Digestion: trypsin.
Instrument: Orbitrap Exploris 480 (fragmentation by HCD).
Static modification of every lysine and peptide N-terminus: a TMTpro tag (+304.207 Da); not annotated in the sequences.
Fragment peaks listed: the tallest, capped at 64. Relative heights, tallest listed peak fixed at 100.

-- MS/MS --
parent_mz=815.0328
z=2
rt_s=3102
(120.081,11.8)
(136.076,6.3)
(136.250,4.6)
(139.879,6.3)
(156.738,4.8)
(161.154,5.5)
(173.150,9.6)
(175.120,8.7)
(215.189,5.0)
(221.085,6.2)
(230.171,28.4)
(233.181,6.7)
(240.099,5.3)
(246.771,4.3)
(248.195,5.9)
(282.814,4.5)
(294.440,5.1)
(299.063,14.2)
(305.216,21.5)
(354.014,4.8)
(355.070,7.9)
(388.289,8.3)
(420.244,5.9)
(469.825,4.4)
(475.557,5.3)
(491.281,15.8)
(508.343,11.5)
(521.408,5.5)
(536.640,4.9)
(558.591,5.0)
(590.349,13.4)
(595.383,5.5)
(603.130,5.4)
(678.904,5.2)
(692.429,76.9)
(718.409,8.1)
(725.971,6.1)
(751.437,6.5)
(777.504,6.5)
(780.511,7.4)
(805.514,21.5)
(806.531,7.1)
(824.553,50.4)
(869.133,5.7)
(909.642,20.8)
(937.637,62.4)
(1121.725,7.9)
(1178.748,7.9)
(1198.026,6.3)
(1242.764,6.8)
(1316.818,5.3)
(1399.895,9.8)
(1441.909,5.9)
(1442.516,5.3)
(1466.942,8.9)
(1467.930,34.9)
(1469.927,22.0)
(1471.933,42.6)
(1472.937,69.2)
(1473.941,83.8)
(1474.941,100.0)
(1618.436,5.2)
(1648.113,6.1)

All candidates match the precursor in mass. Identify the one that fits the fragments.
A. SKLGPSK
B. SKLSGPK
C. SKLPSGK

C, which is SKLPSGK.

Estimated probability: 95%
Peak labels: {"692.429": "y4", "937.637": "b3", "824.553": "b2", "305.216": "intact tag", "805.514": "y5", "909.642": "a3", "508.343": "y2", "1121.725": "b5", "1178.748": "b6", "595.383": "y3"}